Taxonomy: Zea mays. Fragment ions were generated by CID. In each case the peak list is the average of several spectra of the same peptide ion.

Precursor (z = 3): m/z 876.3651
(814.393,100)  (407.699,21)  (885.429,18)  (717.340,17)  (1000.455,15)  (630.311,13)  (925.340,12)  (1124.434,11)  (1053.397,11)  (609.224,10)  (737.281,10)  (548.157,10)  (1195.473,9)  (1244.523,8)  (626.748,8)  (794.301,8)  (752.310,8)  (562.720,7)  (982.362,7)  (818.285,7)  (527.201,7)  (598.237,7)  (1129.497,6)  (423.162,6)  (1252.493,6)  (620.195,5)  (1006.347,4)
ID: MYQGEGAGMGAAAGMDEDAPSGGSGAGPK
Confidence: 99%
Next best: -
Monoisotopic mass: 2626.0734 Da
Share of listed intensity explained: 85%
Cleavages seen: 17 of 28
Order taken from the database: M1-Q3, G4-E5, G6-A7, G22-K29
Ions assigned:
407.699 → y10++
423.162 → b3
609.224 → b5
630.311 → y8
717.340 → y9
737.281 → b7
752.310 → y17++
794.301 → b8
814.393 → y10
885.429 → y11
925.340 → b9
982.362 → b10
1000.455 → y12
1053.397 → b11
1124.434 → b12
1129.497 → y13
1195.473 → b13
1244.523 → y14
1252.493 → b14